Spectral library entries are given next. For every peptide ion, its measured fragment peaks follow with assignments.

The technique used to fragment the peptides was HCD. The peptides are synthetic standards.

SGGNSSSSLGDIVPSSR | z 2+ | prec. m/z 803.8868
145.061: 73 b2+
157.061: 38
169.060: 26
172.071: 33 internal GN
175.119: 105 y1+
184.072: 24 b3-H2O+
197.055: 23
201.123: 21 internal SL
202.082: 106 b3+
202.117: 19
226.082: 31
229.094: 43 internal GGN
244.093: 29
245.123: 30 y2-NH3+
254.077: 19
259.103: 26 internal GNS
262.151: 29 y2+
271.103: 79
286.140: 37 internal LGD
298.115: 28 b4-H2O+
299.098: 29 b4-NH3+
313.114: 25
316.124: 89 b4+
323.099: 27
332.156: 23 y3-NH3+
340.124: 52
341.110: 25
349.185: 40 y3+
350.109: 34
358.135: 47
367.136: 23
368.119: 60
385.146: 38 b5-H2O+
386.130: 45 b5-NH3+
386.203: 24
403.157: 51 b5+
409.148: 24
410.128: 31
419.130: 29
427.158: 27
428.225: 60 y4-H2O+
429.209: 196 y4-NH3+
437.141: 72
446.235: 1000 y4+
454.169: 27
455.152: 63
472.179: 26 b6-H2O+
473.163: 22 b6-NH3+
524.171: 32
528.277: 25 y5-NH3+
542.184: 21
545.304: 235 y5+
611.205: 28
658.388: 373 y6+
773.414: 98 y7+
830.436: 500 y8+
943.520: 174 y9+
1030.552: 232 y10+
1081.554: 19
1099.581: 21 y11-H2O+
1117.582: 258 y11+
1186.592: 21
1204.616: 201 y12+
1291.645: 99 y13+
ID confidence: confident, 99%

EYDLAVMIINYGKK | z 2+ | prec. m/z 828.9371
129.102: 40 y1-H2O+
147.113: 46 y1+
185.128: 18 internal LA
229.118: 36 internal DL
247.107: 48
265.118: 206 a2+
275.103: 125 b2-H2O+
275.209: 19 y2+
279.098: 20 internal YD
293.113: 65 b2+
300.156: 74 internal DLA
314.172: 22
332.229: 76 y3+
390.130: 304 b3-H2O+
392.181: 46 internal YDL
399.223: 38 internal DLAV
408.141: 420 b3+
415.239: 17 internal LAVM
429.198: 73
434.157: 27
463.221: 54 internal YDLA
475.220: 107
476.217: 18
479.176: 62
491.213: 18
493.230: 71 a4+
495.293: 89 y4+
503.214: 174 b4-H2O+
507.210: 19
521.225: 135 b4+
528.259: 47
533.307: 29 y9++
547.243: 43
562.287: 21
564.265: 87 a5+
568.831: 46 y10++
574.250: 201 b5-H2O+
578.244: 38
592.261: 338 b5+
609.336: 234 y5+
625.372: 102 y11++
646.310: 32
663.335: 36 a6+
673.321: 91 b6-H2O+
682.884: 149 y12++
691.331: 219 b6+
722.420: 324 y6+
764.414: 44 y13++
800.891: 19
804.363: 34 b7-H2O+
806.915: 26
811.419: 20
819.933: 396 prec-H2O++
822.370: 107 b7+
835.504: 407 y7+
917.441: 19 b8-H2O+
935.453: 59 b8+
949.513: 25 y8-NH3+
966.545: 1000 y8+
1048.561: 32
1065.612: 827 y9+
1136.650: 622 y10+
1249.734: 111 y11+
1364.763: 162 y12+
ID confidence: confident, 99%

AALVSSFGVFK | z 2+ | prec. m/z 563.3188
115.087: 61 a2+
143.082: 117 b2+
147.113: 18 y1+
157.134: 13 internal AL-CO
185.129: 18 internal AL
185.165: 142 internal LV-CO
203.107: 40
211.144: 99
213.160: 110 internal LV
256.165: 517 b3+
284.196: 13 internal ALV
294.181: 75 y2+
300.192: 10 internal LVS
327.239: 99 a4+
343.199: 24
355.234: 92 b4+
393.251: 11 y3+
393.728: 14
435.740: 17 y8++
442.267: 18 b5+
450.274: 35 y4+
478.230: 13
483.277: 40 y9-H2O++
492.282: 52 y9++
532.792: 17
551.624: 19
554.311: 11 prec-H2O++
597.341: 50 y5+
628.377: 18
684.371: 133 y6+
685.383: 43
743.895: 33
753.393: 19 y7-H2O+
767.408: 26
771.403: 1000 y7+
786.447: 19
802.394: 12
852.460: 12 y8-H2O+
870.472: 494 y8+
887.494: 14
983.556: 141 y9+
1054.592: 11 y10+
ID confidence: confident, 99%